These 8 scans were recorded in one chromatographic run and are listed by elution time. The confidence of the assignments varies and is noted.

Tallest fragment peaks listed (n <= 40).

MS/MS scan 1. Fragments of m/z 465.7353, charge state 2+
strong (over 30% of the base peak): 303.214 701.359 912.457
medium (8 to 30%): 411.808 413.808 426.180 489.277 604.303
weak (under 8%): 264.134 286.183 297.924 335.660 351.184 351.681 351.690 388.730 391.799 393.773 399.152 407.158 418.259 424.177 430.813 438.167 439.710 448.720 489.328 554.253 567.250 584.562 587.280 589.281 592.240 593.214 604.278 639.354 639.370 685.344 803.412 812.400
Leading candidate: QTPDADKR
Confidence: very strong
Other candidates: none in contention
Theoretical neutral mass: 929.4567 Da
Intensity explained: 53%
Neutral mass: 929.456 Da
Annotated peaks: 303.214 y2 +KR, 489.277 y4 +AD, 604.303 y5 +D, 701.359 y6 +P, 351.184 y6++, 286.183 y2-NH3, 587.280 y5-NH3, 424.177 b4-H2O, 399.152 internal PDAD

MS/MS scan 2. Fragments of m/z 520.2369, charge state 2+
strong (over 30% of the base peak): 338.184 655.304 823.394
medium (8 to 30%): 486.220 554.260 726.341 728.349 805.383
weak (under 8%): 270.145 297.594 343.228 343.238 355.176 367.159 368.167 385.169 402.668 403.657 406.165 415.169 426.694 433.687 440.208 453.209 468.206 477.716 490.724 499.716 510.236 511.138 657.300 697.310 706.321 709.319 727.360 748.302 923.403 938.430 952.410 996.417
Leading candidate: TDPATTDYR
Confidence: very strong
Other candidates: none in contention
Theoretical neutral mass: 1038.4618 Da
Intensity explained: 79%
Neutral mass: 1038.459 Da
Annotated peaks: 338.184 y2 +YR, 453.209 y3 +D, 554.260 y4 +T, 655.304 y5 +T, 726.341 y6 +A, 823.394 y7 +P, 938.430 y8 +D, 385.169 b4, 486.220 b5 +T, 709.319 y6-NH3, 805.383 y7-H2O, 367.159 b4-H2O, 468.206 b5-H2O, 270.145 internal PAT

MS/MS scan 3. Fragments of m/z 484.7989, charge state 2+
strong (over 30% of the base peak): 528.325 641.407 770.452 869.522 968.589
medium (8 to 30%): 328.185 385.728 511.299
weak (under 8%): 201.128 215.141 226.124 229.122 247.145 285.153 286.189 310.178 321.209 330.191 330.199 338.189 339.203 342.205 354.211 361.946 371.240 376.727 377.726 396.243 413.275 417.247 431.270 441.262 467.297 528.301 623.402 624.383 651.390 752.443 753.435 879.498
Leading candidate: VVELPQKR
Confidence: very strong
Other candidates: none in contention
Theoretical neutral mass: 967.5815 Da
Intensity explained: 93%
Neutral mass: 967.583 Da
Annotated peaks: 431.270 y3 +QKR, 528.325 y4 +P, 641.407 y5 +L, 321.209 y5++, 770.452 y6 +E, 385.728 y6++, 869.522 y7 +V, 328.185 b3 +VVE, 286.189 y2-NH3, 511.299 y4-NH3, 624.383 y5-NH3, 752.443 y6-H2O, 753.435 y6-NH3, 376.727 y6-H2O++, 310.178 b3-H2O, 968.589 p, 339.203 internal LPQ, 354.211 internal PQK, 467.297 internal LPQK

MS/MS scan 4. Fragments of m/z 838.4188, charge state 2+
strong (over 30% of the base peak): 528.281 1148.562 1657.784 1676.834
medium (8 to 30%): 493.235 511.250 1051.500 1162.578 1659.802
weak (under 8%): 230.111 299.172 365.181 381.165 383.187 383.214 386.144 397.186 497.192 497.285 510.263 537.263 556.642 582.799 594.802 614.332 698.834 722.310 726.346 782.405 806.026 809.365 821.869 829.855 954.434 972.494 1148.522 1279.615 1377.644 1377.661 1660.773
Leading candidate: QGITQPPGDTAYNVSK
Confidence: strong
Other candidates: none in contention
Theoretical neutral mass: 1674.8213 Da
Intensity explained: 36%
Neutral mass: 1674.823 Da
Annotated peaks: 782.405 y7, 1051.500 y10 +PGD, 1148.562 y11 +P, 1377.661 y13 +TQ, 299.172 b3 +QGI, 528.281 b5 +TQ, 383.187 b4-NH3, 510.263 b5-H2O, 511.250 b5-NH3

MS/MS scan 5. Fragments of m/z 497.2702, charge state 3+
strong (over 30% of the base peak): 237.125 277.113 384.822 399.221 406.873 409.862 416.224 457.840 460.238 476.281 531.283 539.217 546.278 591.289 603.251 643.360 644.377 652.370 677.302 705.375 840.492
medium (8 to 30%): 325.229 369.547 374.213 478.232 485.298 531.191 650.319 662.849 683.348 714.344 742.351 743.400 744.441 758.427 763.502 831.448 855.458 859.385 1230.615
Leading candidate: GEATYKPVLGEVAR
Confidence: strong
Other candidates: none in contention
Theoretical neutral mass: 1488.7936 Da
Intensity explained: 32%
Neutral mass: 1488.789 Da
Annotated peaks: 531.283 y5, 644.377 y6 +L, 840.492 y8 +PV, 652.370 y12++, 650.319 b6, 476.281 y9-NH3++, 643.360 y12-H2O++, 399.221 internal VLGE

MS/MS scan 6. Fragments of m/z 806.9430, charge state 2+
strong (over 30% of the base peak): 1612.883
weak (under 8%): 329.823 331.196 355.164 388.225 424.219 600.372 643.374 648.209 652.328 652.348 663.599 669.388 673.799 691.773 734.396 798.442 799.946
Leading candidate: AQELVGRPFNLGSPK
Confidence: weak
Other candidates: none in contention
Neutral mass: 1611.871 Da
Annotated peaks: 331.196 y3 +SPK, 388.225 y4 +G, 424.219 b4-H2O, 798.442 p-NH3++, 1612.883 p

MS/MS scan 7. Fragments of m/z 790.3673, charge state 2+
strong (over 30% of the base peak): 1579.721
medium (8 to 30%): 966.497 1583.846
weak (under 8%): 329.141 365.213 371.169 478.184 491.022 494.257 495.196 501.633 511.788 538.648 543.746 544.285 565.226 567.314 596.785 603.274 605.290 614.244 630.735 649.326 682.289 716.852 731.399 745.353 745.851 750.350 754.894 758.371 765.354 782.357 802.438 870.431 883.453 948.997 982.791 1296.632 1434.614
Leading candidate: M[+15.9949]HSQNPFLDEFAK
Confidence: strong
Other candidates: none in contention
Theoretical neutral mass: 1578.7137 Da
Intensity explained: 59%
Neutral mass: 1578.720 Da
Annotated peaks: 365.213 y3 +FAK, 494.257 y4 +E, 966.497 y8, 716.852 y12++, 614.244 b5, 543.746 b9++, 758.371 p-CH4SO++, 1579.721 p

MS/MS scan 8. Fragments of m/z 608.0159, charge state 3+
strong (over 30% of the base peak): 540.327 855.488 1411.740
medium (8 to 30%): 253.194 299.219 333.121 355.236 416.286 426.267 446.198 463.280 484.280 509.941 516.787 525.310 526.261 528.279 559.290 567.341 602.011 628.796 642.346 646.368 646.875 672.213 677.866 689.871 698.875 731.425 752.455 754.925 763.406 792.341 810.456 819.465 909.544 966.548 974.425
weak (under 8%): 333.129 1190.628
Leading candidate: IALIGAGM[+15.9949]IGGTLAHIAAR
Confidence: strong
Other candidates: none in contention
Theoretical neutral mass: 1821.0295 Da
Intensity explained: 49%
Neutral mass: 1821.026 Da
Annotated peaks: 567.341 y5, 909.544 y9, 966.548 y10 +G, 540.327 y11++ +I, 642.346 y13++ +GM[+15.9949], 677.866 y14++ +A, 1411.740 y15 +G, 819.465 y17++ +LI, 810.456 y17-H2O++, 602.011 p-H2O+++, 333.121 internal GAGM[+15.9949], 355.236 internal ALIG

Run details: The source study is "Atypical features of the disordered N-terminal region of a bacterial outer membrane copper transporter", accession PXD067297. In terms of species, the sample is from Caulobacter vibrioides NA1000. Experimental condition: strain: NA1000; medium: PYE. The protease here was trypsin. The instrument in this experiment was timsTOF Pro.